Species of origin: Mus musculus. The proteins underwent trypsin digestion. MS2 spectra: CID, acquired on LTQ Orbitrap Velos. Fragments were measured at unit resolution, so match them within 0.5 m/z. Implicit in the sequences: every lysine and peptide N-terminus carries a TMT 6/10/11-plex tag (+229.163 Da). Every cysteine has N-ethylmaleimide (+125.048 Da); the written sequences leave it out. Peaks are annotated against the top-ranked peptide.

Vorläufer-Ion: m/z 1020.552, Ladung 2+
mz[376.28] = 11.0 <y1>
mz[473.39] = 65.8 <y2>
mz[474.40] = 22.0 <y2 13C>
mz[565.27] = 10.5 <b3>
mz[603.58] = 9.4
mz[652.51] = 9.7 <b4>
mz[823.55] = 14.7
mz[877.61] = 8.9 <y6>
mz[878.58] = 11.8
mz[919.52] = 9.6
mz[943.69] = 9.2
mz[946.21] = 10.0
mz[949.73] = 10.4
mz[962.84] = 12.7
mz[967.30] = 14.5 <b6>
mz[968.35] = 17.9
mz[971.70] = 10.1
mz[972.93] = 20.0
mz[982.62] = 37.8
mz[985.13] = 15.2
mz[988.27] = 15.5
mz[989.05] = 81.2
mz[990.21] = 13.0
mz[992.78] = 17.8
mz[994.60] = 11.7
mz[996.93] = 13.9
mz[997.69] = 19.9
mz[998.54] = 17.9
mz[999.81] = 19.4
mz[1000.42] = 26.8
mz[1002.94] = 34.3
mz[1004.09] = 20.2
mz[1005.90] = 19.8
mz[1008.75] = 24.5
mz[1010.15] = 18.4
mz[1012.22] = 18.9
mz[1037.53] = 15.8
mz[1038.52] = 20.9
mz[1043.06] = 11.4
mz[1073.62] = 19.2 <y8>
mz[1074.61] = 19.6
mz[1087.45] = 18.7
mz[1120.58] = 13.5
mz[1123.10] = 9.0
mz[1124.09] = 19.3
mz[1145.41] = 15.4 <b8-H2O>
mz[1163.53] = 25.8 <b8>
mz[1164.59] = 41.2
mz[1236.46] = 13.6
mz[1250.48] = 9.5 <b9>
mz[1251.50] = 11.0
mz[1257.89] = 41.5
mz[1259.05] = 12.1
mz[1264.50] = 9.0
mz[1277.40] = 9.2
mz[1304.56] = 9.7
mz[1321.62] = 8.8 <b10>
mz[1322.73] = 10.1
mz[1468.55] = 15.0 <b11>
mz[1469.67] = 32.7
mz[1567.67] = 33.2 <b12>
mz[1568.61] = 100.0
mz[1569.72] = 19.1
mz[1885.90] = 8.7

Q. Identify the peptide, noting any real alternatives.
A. SFTSSCPVSAFVPK - 0.99

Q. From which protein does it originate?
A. Oxaloacetate tautomerase FAHD1, mitochondrial (Fahd1, Q8R0F8), residues 121 to 134.

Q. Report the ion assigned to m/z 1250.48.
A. m/z 1250.48: b9, the first 9 residues (SFTSSCPVS), charge 1+.